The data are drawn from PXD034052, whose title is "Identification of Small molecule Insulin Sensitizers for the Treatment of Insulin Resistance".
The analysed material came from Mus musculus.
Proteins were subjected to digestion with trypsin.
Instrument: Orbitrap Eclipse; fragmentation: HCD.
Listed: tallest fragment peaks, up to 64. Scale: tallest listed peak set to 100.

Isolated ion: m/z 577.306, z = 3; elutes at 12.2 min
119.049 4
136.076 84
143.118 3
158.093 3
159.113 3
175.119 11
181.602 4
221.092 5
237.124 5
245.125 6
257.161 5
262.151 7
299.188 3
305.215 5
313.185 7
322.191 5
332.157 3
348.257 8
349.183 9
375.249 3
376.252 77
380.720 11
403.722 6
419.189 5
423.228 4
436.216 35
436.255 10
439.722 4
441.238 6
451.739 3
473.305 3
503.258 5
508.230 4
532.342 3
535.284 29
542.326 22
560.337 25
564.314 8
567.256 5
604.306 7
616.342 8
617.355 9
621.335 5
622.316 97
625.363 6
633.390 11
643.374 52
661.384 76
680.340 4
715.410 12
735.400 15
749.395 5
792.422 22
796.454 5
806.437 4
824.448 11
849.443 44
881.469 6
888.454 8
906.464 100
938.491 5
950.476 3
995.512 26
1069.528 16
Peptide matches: {"(tmtpro)-APSTYGGGLSVSSSR": 0.99}
Mods: a TMTpro tag on the N-terminus
Formula: C67[13C]7H121N19[15N]2O26
Intensity explained: 84%
Backbone bonds with an ion: 14 of 14
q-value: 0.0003
From protein: Keratin, type I cytoskeletal 14 (KRT14, P02533)
Residues: 42-56
Fragment annotation: 136.08 imm. Y, 158.09 y1-NH3, 175.12 y1, 221.09 internal YG, 245.13 y2-NH3, 262.15 y2, 305.22 tag ion, 332.16 y3-NH3, 348.26 a1, 349.18 y3, 376.25 b1, 419.19 y4-NH3, 436.22 y4, 473.31 b2, 532.34 a3, 535.28 y5, 542.33 b3-H2O, 560.34 b3, 604.31 y6-H2O, 622.32 y6, 633.39 a4, 643.37 b4-H2O, 661.38 b4, 735.40 y7, 792.42 y8, 796.45 a5, 806.44 b5-H2O, 824.45 b5, 849.44 y9, 881.47 b6, 888.45 y10-H2O, 906.46 y10, 938.49 b7, 995.51 b8, 1069.53 y11
Probably co-isolated: (tmtpro)-MQGQEAVLAM(ox)SSR/3 at m/z 576.63, with 564.31 b2, 567.26 y5, 621.34 b3, 680.34 y6, 749.40 b4